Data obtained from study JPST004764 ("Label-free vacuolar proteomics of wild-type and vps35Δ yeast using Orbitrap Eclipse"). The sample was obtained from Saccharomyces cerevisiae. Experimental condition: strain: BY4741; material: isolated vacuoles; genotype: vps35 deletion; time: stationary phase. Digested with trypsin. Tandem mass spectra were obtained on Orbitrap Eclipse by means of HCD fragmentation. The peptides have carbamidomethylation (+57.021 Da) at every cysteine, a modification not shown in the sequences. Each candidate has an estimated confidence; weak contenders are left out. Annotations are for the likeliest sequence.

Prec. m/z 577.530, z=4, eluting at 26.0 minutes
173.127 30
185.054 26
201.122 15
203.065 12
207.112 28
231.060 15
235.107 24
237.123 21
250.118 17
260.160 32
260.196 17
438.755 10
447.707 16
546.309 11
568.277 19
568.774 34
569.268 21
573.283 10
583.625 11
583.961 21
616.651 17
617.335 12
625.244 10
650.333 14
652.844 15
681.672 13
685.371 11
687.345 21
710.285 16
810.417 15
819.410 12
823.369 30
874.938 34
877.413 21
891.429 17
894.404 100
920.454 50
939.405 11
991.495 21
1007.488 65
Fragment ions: 438.76 y8(2+), 685.37 y12(2+), 810.42 y14(2+), 874.94 y15(2+), 583.63 y15(3+), 616.65 y16(3+), 650.33 y17(3+), 231.06 b2, 203.07 a2, 583.96 y15(3+) iso1
Possible sequences:
1) DDQTVESYHIQDGHSVHLVK (prob. 0.90)
Calculated monoisotopic mass: 2306.0927 Da
Bonds covered: 7 of 19
Protein match: Ubiquitin domain-containing protein DSK2 (DSK2, P48510)
Residues: 53-72
Species: Saccharomyces cerevisiae
Order not shown by the fragments: S7-Y8, H9-D12, G13-K20